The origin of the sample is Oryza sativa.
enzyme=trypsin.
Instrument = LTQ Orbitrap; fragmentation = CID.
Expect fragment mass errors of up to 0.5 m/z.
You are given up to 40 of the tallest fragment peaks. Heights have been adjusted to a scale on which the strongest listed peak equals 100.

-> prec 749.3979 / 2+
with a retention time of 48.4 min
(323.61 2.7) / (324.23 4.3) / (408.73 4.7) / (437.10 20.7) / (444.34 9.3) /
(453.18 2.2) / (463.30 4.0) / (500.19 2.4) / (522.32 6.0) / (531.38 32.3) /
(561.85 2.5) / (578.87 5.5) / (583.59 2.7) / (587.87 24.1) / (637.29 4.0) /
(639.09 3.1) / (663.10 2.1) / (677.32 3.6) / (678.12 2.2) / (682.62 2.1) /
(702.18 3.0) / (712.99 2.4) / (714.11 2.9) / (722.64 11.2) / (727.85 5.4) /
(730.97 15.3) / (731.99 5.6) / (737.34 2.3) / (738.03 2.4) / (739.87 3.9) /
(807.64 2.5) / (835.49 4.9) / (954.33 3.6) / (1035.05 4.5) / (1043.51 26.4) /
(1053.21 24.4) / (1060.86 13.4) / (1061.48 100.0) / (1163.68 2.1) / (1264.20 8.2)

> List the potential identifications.
1. [Gln->pyro-Glu]-QLVLPEGTDVTGASK, probable

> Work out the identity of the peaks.
- b3, 324.23
- b4, 437.10
- y5, 463.30
- y11^2, 531.38
- y12^2, 587.87
- y13^2, 637.29
- y7, 677.32
- y9, 835.49
- y11-H2O, 1043.51
- y11, 1061.48

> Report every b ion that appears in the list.
b3 and b4.